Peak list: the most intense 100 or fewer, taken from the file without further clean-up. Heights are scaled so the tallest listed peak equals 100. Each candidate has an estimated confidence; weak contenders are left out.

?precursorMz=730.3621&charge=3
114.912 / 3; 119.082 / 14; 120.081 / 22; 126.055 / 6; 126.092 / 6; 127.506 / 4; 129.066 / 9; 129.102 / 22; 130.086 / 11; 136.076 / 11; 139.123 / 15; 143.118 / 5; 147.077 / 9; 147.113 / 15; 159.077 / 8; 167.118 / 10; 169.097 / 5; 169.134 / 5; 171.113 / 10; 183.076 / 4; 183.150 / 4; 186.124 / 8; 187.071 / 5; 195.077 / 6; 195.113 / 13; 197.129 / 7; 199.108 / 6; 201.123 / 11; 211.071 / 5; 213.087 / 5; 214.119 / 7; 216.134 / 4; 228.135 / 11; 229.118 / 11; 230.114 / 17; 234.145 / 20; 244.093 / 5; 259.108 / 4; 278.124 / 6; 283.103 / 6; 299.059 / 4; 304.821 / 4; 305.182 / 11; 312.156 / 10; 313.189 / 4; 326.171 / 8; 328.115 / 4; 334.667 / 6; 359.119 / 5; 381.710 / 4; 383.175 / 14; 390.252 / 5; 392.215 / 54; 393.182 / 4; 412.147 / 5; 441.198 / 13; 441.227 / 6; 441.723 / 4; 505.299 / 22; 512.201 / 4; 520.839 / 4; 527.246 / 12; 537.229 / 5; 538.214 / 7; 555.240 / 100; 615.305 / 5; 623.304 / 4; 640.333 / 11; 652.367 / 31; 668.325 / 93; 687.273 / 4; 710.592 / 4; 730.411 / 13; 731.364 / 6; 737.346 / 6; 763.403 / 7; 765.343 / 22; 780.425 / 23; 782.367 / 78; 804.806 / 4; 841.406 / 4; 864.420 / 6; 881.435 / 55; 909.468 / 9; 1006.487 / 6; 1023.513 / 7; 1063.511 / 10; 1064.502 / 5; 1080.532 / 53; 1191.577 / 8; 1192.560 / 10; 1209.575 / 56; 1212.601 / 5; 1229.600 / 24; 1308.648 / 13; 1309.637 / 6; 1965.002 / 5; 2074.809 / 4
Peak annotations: imm. F (120.081), y1-H2O (129.102), y1-NH3 (130.086), y1 (147.113), internal-SA (159.077), a2 (169.134), internal-NV-CO (186.124), internal-GE (187.071), b2 (197.129), internal-IS (201.123), internal-NV (214.119), y2-H2O (216.134), internal-NI (228.135), internal-VE (229.118), y2 (234.145), internal-NE (244.093), y3 (305.182), internal-NVV (313.189), b3 (326.171), internal-EDN (359.119), y7-H2O^2 (381.710), y4 (392.215), b4 (441.198), y5 (505.299), a5 (527.246), b5-H2O (537.229), b5-NH3 (538.214), b5 (555.240), a6 (640.333), y6 (652.367), b6 (668.325), y7-NH3 (763.403), b7-NH3 (765.343), y7 (780.425), b7 (782.367), b8 (881.435), y8 (909.468), y9-NH3 (1006.487), y9 (1023.513), y10-NH3 (1063.511), y10 (1080.532), y11 (1209.575), y12 (1308.648)
Possible identities:
1. (+26)-LGEDNINVVEGNEQFISASK (75%)
2. something unlisted (25%)
Neutral mass: 2188.064 Da

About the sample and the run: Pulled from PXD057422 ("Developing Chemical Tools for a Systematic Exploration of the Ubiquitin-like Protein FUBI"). The sample was prepared from Homo sapiens. The sample: strain: HEK293T; material: cell lysate pulldown; extract: neutravidin affinity pulldown. Cleavage enzyme: trypsin. These spectra were measured on Orbitrap Exploris 480. Multiply charged fragments may be listed at their singly charged m/z, since the data were charge-deconvoluted.